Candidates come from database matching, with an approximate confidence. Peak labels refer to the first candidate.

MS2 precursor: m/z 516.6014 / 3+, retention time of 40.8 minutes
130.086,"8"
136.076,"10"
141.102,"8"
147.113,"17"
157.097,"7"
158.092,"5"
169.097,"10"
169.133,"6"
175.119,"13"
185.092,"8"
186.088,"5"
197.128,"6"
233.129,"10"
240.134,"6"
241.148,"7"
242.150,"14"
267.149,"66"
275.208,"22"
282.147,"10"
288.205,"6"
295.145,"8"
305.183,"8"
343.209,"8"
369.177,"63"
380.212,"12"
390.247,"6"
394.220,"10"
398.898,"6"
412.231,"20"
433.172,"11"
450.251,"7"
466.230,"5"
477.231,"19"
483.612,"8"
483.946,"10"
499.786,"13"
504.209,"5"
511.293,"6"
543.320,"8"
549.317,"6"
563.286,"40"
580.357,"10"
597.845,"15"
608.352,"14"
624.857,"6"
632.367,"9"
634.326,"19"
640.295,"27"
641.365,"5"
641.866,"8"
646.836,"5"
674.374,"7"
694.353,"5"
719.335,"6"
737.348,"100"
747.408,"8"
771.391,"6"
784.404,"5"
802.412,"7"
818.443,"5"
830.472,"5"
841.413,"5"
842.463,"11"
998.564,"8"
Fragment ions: 175.119 is y1; 169.097 is b2; 240.134 is b3; 466.230 is b5; 563.286 is b6; 737.348 is b8; 158.092 is y1-NH3; 719.335 is b8-H2O; 141.102 is a2; 369.177 is int. PSSP
Hits:
1. APAPEPSSPASGNLPR: probable, 90%
Calculated monoisotopic mass: 1546.7740 Da; Precursor error: +5.4 ppm; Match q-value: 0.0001; Protein: Uncharacterized protein (Ly6g6g, Q8CAZ6); Location: 74-89; Protein's organism: Mus musculus; Measured neutral mass: 1546.782 Da; Order not fixed by the main ion series: A1-P2, P4-E5, P9-P15
Further peaks fit a co-eluting peptide: MQKEITALAPSTMK (3+), giving 147.113 is y1; 634.326 is y6; 747.408 is y7; 802.412 is b7; 818.443 is y8

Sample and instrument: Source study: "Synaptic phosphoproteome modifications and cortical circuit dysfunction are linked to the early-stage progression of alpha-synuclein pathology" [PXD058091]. In terms of species, the sample is from Mus musculus. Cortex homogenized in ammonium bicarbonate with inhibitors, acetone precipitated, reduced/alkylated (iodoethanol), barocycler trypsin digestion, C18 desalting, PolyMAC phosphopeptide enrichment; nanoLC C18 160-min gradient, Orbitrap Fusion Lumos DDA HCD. Conditions of this sample: strain: C57; material: sensorimotor cortex homogenate; treatment: monomeric alpha-synuclein (control); time: 3 months post-injection; extract: phosphopeptide enrichment (PolyMAC). For digestion, trypsin was used. Tandem mass spectra were obtained on Orbitrap Fusion Lumos by means of HCD fragmentation.